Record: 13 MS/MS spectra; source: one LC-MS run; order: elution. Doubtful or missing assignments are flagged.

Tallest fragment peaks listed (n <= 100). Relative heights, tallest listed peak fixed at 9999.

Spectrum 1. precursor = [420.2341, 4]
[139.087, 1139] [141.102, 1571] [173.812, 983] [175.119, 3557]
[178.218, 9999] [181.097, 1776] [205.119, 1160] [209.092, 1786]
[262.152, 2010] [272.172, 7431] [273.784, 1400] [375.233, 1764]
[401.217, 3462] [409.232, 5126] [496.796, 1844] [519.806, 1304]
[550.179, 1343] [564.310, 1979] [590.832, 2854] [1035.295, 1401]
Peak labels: 175.12 y1, 205.12 y3++, 401.22 b3, 409.23 y3, 496.80 y8++, 590.83 y10++
Sequence: K(+114.04)SAPSTGGVK(+114.04)KPHR (doubtful, 25%) / K(+114.04)SAPSTGGVKK(+114.04)PHR (doubtful, 10%)

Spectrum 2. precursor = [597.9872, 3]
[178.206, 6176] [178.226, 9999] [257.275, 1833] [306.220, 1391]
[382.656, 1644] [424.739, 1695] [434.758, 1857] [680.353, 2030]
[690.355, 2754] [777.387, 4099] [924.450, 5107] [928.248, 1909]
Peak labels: 434.76 b7++, 690.36 y5, 777.39 y6, 924.45 y7
Sequence: RPSSVK(+114.04)VFSGK(+114.04)SER (doubtful, 30%)

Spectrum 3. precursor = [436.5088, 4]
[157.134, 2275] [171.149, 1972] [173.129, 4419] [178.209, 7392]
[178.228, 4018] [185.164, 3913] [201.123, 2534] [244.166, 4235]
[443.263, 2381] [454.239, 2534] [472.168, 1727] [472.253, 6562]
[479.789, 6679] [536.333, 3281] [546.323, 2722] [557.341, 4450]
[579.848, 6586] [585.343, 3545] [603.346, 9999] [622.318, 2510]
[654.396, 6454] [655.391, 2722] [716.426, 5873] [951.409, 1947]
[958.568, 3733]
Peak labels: 173.13 internal-IS-CO, 201.12 internal-IS, 244.17 y2, 443.26 internal-SIK(+114.04), 454.24 b4-H2O, 472.25 b4, 479.79 y8++, 536.33 y9++, 546.32 y5, 557.34 a5, 579.85 y10++, 585.34 b5, 603.35 y6, 716.43 y7, 958.57 y8
Sequence: K(+114.04)ASAISIK(+114.04)LGSSKPK (leaning, 80%)

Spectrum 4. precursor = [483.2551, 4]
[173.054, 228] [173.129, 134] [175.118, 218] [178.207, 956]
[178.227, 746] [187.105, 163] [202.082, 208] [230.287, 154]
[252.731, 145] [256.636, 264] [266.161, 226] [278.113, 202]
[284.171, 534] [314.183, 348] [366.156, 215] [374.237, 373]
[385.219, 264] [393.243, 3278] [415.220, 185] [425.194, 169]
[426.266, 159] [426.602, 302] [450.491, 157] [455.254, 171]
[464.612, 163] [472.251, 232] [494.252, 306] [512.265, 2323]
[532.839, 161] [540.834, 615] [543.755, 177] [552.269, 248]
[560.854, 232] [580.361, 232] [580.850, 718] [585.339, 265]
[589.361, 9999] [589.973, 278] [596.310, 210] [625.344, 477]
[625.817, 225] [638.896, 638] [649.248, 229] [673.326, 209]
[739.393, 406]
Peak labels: 256.64 y4++, 266.16 y2-H2O, 284.17 y2, 314.18 b2, 366.16 internal-PMH, 385.22 b3, 472.25 b4, 494.25 y4-H2O, 512.27 y4, 543.76 y9-NH3++, 552.27 y9++, 585.34 b5, 596.31 b9++, 625.34 y5, 739.39 y6
Sequence: K(+114.04)AASLK(+114.04)SNYNLPMHK (fairly confident, 85%)
Explained intensity: 23%
Protein's organism: Homo sapiens

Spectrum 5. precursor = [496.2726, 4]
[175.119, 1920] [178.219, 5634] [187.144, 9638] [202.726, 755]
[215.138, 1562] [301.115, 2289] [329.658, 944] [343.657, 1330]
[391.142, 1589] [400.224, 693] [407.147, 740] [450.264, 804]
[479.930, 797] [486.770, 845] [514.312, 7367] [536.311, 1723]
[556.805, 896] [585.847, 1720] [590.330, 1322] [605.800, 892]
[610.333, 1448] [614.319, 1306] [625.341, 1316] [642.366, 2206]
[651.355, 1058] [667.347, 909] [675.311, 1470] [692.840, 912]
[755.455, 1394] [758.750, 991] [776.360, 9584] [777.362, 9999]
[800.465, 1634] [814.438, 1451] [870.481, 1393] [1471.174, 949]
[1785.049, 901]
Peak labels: 175.12 y1, 301.12 internal-GQD, 400.22 y2-NH3, 514.31 y3, 556.81 b9++, 605.80 b10-NH3++, 610.33 b4, 614.32 b10++, 625.34 y4-NH3, 642.37 y4, 755.46 y5, 814.44 b6, 870.48 y6
Sequence: RPK(+114.04)NFGIGQDIQPK(+114.04)R (leaning, 80%)

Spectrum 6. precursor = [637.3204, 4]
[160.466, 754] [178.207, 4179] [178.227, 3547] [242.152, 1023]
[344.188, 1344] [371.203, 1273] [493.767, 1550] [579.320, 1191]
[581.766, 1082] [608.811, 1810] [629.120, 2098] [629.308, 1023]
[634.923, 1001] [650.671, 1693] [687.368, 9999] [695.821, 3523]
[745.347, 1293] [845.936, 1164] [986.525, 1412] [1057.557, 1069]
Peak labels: -
Sequence: no confident match

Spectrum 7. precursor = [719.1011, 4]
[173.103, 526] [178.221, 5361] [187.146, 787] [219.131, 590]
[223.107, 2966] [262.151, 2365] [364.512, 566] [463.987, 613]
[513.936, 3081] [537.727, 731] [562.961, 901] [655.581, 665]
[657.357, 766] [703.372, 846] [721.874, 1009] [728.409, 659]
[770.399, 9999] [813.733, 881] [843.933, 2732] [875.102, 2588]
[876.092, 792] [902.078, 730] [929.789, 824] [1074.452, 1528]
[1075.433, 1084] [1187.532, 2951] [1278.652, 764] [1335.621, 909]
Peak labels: 223.11 a2, 262.15 y2, 513.94 y13+++, 537.73 b10++, 562.96 y14+++, 657.36 y11++, 703.37 y7, 721.87 y12++, 770.40 y13++, 843.93 y14++, 875.10 y23+++, 1074.45 b10, 1187.53 b11
Sequence: SYGQDHLDTGLFPEK(+114.04)PRN(+0.98)GVLGDSR (doubtful, 35%)

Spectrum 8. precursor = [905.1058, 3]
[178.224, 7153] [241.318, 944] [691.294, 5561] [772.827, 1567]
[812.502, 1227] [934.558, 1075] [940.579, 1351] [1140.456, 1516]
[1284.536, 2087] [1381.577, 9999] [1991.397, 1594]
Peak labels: 691.29 y12++, 772.83 y13++, 812.50 b6, 1140.46 y9, 1284.54 y11, 1381.58 y12
Sequence: PLVK(+114.04)FIQQTYPSGGEEQAQYC(+57.02)R (fairly confident, 90%)
Explained intensity: 64%
Protein's organism: Homo sapiens

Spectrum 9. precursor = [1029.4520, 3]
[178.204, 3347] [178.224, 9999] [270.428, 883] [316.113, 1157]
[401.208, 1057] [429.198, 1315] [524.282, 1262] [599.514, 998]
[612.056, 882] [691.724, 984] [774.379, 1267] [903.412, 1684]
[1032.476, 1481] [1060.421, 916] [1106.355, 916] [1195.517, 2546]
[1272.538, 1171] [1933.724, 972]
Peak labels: 316.11 b3, 429.20 b4, 524.28 y4, 774.38 y6, 903.41 y7, 1032.48 y8, 1195.52 y9, 1272.54 b20-NH3++
Sequence: EDALLYQSK(+114.04)GYNDDYYEESYFTTR as its M+2 isotope (fairly confident, 90%)
Explained intensity: 36%
Protein's organism: Homo sapiens

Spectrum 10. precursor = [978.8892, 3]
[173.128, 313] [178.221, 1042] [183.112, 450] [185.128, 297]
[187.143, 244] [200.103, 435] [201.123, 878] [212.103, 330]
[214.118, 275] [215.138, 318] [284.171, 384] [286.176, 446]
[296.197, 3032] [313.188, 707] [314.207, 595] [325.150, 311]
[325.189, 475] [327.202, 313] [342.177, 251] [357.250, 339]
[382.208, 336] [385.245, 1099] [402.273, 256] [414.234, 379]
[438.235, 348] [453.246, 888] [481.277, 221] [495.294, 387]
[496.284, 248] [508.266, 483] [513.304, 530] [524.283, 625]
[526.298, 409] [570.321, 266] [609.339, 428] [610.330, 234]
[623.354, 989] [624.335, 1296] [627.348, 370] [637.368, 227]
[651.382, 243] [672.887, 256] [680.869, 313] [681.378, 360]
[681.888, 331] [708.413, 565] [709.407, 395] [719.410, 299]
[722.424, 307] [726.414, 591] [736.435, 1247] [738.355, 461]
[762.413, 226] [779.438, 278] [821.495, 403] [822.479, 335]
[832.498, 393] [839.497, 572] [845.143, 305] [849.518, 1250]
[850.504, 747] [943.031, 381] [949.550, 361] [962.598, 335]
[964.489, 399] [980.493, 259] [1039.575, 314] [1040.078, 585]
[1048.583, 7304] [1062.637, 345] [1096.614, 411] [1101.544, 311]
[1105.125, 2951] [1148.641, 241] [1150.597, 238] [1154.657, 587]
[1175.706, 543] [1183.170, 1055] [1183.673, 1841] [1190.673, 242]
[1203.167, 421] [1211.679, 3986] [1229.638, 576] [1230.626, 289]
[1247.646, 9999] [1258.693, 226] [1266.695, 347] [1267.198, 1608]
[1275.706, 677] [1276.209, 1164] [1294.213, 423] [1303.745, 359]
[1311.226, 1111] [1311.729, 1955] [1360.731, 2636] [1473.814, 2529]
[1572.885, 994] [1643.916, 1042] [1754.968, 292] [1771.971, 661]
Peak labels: -
Sequence: none found

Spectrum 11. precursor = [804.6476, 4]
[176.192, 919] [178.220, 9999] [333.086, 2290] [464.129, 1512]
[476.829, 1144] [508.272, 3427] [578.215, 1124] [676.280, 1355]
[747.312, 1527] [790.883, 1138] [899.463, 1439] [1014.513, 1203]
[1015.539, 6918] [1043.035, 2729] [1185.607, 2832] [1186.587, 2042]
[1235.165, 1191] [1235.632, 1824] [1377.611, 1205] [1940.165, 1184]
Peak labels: 333.09 b3, 464.13 b4, 508.27 y7++, 676.28 b6, 747.31 b7, 899.46 y15++, 1015.54 y7, 1043.04 y18++, 1185.61 y21++
Sequence: C(+57.02)GDMIVAVN(+0.98)GLSTVGMSHSALVPMLK(+114.04)EQR (fairly confident, 90%)
Explained intensity: 51%
Protein's organism: Homo sapiens

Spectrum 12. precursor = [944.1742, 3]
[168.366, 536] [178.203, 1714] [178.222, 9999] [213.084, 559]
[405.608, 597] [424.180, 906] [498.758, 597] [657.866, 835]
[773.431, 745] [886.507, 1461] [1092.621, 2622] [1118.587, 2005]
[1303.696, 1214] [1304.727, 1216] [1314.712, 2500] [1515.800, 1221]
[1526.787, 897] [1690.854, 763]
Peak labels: 213.08 internal-PD, 424.18 internal-PNPD, 657.87 y10++, 773.43 y5, 886.51 y6, 1092.62 b11, 1118.59 y8, 1303.70 b13, 1314.71 y10, 1515.80 b15, 1526.79 y12
Sequence: VFGPTIVAHAVPNPDPVTMLQDIK(+114.04)R as its M+1 isotope (fairly confident, 90%)
Explained intensity: 49%
Protein's organism: Homo sapiens

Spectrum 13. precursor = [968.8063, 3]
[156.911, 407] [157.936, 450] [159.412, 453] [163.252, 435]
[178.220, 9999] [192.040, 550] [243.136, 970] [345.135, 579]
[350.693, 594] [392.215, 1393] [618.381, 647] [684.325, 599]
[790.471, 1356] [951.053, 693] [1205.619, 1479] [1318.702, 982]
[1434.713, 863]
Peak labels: 243.14 b2, 392.22 y4, 618.38 y6, 790.47 y8, 1205.62 y11, 1318.70 y12
Sequence: ELIK(+114.04)N(+0.98)GANC(+57.02)NLEDLDNWTALISASK (leaning, 65%) / ELIK(+114.04)NGAN(+0.98)C(+57.02)NLEDLDNWTALISASK (doubtful, 15%) / ELIK(+114.04)NGANC(+57.02)N(+0.98)LEDLDNWTALISASK (doubtful, 15%)
Protein's organism: Homo sapiens

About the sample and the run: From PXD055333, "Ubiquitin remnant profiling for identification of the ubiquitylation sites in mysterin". Source organism: Homo sapiens. Sample details: strain: HEK293T; material: cells; extract: K-ε-GG ubiquitin remnant peptide enrichment. The digestion used trypsin. Data were collected with HCD fragmentation on Orbitrap Fusion Lumos.